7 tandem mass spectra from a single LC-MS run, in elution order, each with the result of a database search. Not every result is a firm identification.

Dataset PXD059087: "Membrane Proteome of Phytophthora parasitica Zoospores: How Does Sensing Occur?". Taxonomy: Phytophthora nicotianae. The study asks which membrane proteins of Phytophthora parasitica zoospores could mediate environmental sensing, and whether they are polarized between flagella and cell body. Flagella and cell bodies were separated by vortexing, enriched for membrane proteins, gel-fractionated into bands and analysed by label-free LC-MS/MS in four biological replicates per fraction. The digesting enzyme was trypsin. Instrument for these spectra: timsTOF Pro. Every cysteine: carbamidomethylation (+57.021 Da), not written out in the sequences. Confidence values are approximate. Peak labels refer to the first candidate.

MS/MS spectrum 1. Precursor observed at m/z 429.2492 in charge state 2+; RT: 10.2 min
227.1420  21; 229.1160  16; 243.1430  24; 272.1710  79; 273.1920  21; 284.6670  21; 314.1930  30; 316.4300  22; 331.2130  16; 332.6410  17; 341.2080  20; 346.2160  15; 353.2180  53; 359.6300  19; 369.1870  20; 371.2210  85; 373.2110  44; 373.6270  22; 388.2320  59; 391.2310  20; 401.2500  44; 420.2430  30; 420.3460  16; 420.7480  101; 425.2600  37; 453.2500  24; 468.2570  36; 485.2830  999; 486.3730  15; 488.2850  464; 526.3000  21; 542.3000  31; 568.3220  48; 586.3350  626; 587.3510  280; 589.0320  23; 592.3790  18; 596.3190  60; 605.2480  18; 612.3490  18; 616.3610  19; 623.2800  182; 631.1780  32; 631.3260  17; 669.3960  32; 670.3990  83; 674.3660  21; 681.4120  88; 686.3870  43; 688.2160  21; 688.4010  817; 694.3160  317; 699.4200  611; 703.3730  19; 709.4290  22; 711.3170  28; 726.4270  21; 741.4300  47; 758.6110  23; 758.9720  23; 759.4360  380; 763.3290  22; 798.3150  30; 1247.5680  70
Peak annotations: 485.28: y5; 586.34: y6; 699.42: y7; 681.41: y7-H2O; 388.23: y4; 568.32: y6-H2O; 373.21: b4; 468.26: y5-NH3; 420.24: parent-H2O++; 243.14: y5++; 284.67: y6-H2O++; 341.21: y7-H2O++; 331.21: y3
Candidates: {"SALTPGGVR": "85%"}
Molecular formula: C36H64N12O12
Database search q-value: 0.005
Neutral mass: 856.484 Da

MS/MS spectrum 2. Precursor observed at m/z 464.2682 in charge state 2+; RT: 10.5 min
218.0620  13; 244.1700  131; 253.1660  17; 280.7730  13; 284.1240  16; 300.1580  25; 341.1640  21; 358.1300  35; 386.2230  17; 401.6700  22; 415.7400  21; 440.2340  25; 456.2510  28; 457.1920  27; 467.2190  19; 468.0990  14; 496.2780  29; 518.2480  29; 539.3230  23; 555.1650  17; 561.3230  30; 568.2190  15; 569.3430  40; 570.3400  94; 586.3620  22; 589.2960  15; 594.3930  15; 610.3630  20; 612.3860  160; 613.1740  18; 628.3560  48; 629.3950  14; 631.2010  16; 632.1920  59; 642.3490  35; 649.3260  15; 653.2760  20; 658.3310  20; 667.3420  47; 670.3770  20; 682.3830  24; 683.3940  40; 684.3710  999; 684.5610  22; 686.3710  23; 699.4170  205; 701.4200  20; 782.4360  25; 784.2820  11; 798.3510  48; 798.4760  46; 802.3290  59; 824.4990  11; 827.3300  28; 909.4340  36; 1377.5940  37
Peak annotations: 684.37: b6; 699.42: y6; 244.17: y2; 667.34: b6-NH3; 569.34: b5; 300.16: b3; 682.38: y6-NH3; 610.36: y5-H2O
Candidates: {"DIALRDPK": "55%"}
Neutral mass: 926.522 Da

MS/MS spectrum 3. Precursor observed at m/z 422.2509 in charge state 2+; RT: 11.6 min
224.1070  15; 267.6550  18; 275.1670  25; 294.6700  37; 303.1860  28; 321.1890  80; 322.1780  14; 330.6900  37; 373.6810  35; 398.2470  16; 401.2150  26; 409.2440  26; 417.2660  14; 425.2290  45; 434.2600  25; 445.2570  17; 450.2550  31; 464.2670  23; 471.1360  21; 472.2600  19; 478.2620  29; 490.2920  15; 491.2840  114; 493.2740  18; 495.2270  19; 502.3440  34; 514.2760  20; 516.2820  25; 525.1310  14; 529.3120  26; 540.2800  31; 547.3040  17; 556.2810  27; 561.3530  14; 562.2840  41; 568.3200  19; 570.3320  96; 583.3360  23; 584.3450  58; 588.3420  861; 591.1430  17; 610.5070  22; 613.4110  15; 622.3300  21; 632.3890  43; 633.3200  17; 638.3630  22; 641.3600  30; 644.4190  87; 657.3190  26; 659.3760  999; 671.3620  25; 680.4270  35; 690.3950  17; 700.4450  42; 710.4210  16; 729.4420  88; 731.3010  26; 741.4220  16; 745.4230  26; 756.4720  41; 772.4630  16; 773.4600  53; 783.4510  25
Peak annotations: 659.38: y7; 588.34: y6; 491.28: y5; 570.33: y6-H2O; 321.19: y7-H2O++; 294.67: y6++; 641.36: y7-H2O; 434.26: y4; 772.46: y8
Candidates: {"AIAPGLSSK": "80%"}
Neutral mass: 842.487 Da

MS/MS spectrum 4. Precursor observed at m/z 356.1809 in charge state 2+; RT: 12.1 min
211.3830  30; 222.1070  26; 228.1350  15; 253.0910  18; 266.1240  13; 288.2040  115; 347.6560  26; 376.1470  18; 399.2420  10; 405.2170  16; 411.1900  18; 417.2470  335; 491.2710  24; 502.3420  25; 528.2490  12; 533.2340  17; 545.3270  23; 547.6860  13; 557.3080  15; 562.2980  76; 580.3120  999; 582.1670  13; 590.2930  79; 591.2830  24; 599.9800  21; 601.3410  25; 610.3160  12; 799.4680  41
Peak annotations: -
Candidates: not identified
Neutral mass: 710.347 Da

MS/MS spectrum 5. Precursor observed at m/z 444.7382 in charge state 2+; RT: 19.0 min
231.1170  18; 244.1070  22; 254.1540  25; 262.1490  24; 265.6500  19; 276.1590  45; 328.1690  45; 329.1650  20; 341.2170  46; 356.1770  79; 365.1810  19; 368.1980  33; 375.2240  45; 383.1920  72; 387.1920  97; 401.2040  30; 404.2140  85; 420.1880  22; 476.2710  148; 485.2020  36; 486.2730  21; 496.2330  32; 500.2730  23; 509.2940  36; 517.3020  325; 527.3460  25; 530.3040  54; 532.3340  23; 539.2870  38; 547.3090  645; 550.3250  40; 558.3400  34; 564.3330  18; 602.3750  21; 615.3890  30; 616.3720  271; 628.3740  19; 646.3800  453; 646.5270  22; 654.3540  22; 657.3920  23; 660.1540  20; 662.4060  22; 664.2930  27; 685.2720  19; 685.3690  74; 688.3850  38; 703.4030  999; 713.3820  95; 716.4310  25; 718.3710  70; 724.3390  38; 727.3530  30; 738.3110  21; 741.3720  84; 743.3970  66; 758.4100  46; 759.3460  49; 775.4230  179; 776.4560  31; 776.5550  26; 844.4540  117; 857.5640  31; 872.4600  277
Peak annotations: 547.31: y5; 646.38: y6; 775.42: y7; 476.27: y4; 375.22: y3; 401.20: int(EVAT); 628.37: y6-H2O
Candidates: {"[Acetyl]-AEVATEVK": "85%"}
Molecular formula: C38H65N9O15
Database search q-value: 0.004
Neutral mass: 887.462 Da

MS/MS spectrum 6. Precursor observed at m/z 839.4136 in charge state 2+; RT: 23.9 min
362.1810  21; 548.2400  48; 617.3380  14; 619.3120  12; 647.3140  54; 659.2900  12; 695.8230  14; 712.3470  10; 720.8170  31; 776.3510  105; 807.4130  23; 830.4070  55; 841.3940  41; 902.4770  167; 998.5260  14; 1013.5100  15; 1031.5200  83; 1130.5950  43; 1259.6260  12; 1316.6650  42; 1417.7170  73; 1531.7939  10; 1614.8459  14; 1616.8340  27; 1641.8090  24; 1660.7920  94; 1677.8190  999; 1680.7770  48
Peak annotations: 1677.82: parent; 902.48: y8; 776.35: b7; 1031.52: y9; 1417.72: y13; 830.41: parent-H2O++; 647.31: b6; 548.24: b5; 1130.60: y10; 1316.67: y12; 807.41: parent-CH4SO++; 362.18: b3; 1013.51: y9-H2O; 617.34: y5; 1259.63: y11; 619.31: a6
Candidates: {"M[Oxidation]LTGEVEPTSGQVWK": "99%"}
Molecular formula: C73H116N18O25S
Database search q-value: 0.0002
Neutral mass: 1676.813 Da

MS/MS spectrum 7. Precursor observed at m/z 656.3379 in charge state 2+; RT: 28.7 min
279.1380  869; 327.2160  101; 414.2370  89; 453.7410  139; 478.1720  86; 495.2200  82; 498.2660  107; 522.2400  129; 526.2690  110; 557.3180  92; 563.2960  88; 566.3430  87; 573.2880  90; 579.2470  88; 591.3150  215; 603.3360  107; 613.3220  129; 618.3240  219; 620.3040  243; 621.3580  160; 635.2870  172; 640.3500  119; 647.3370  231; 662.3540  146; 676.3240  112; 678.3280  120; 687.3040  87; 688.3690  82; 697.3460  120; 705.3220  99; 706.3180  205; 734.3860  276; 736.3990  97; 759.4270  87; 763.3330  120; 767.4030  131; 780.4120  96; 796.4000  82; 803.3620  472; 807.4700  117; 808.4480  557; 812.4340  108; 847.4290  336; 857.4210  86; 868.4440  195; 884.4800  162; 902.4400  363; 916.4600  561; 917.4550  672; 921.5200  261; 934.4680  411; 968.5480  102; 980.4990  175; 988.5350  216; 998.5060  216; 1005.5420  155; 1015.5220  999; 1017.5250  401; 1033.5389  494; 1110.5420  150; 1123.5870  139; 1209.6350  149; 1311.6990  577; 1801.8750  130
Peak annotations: -
Candidates: not identified
Neutral mass: 1310.661 Da